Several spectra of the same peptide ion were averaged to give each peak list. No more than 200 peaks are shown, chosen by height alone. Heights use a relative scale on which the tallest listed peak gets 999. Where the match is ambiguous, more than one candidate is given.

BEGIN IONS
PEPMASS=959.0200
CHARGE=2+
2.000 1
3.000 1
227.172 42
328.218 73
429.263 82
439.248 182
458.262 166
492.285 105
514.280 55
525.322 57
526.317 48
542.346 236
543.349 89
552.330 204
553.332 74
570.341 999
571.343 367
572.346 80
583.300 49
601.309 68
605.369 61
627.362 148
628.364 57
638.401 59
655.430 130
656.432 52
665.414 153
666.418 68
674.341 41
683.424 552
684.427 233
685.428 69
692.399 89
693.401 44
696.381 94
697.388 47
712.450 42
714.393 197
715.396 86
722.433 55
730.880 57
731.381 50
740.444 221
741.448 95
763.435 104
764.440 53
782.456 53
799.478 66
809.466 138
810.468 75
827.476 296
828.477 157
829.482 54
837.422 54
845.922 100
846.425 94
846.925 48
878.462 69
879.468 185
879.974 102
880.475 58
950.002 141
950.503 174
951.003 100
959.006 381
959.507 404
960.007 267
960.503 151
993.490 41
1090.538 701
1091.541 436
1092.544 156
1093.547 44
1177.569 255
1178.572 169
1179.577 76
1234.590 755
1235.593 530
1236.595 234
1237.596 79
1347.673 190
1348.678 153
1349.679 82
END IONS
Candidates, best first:
#1 LITELIGSPDDASLGFLR - firm
Mods: none | Molecular formula: C86H141N21O28 | Calculated monoisotopic mass: 1916.0255 Da | Share of listed intensity explained: 87% | Residues whose order the peaks leave open: G15-R18
Fragment annotation: y4 (492.285) | y5 (605.369) | y6 (692.399) | y7 (763.435) | y8 (878.462) | y9 (993.490) | y10 (1090.538) | y11 (1177.569) | y12 (1234.590) | y13 (1347.673) | y13++ (674.341) | y14++ (730.880) | y16++ (845.922) | b2 (227.172) | b3 (328.218) | b5 (570.341) | b6 (683.424) | b7 (740.444) | b8 (827.476) | b4-H2O (439.248) | b5-H2O (552.330) | b6-H2O (665.414) | b7-H2O (722.433) | b8-H2O (809.466) | a5 (542.346) | a6 (655.430) | a7 (712.450) | a8 (799.478) | parent-H2O++ (950.002) | parent++ (959.006) | a5 iso1 (543.349) | b5-H2O iso1 (553.332) | b5 iso1 (571.343) | b5 iso2 (572.346) | a6 iso1 (656.432) | b6-H2O iso1 (666.418) | b6 iso1 (684.427) | b6 iso2 (685.428) | y6 iso1 (693.401) | y14++ iso1 (731.381) | b7 iso1 (741.448) | y7 iso1 (764.440) | b8-H2O iso1 (810.468) | b8 iso1 (828.477) | b8 iso2 (829.482) | y16++ iso1 (846.425) | y16++ iso2 (846.925) | parent-H2O++ iso1 (950.503) | parent-H2O++ iso2 (951.003) | parent++ iso1 (959.507) | parent++ iso2 (960.007) | parent++ iso3 (960.503) | y10 iso1 (1091.541) | y10 iso2 (1092.544) | y10 iso3 (1093.547) | y11 iso1 (1178.572) | y11 iso2 (1179.577) | y12 iso1 (1235.593) | y12 iso2 (1236.595) | y12 iso3 (1237.596) | y13 iso1 (1348.678) | y13 iso2 (1349.679)

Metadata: organism=Zea mays. Fragmentation method: CID.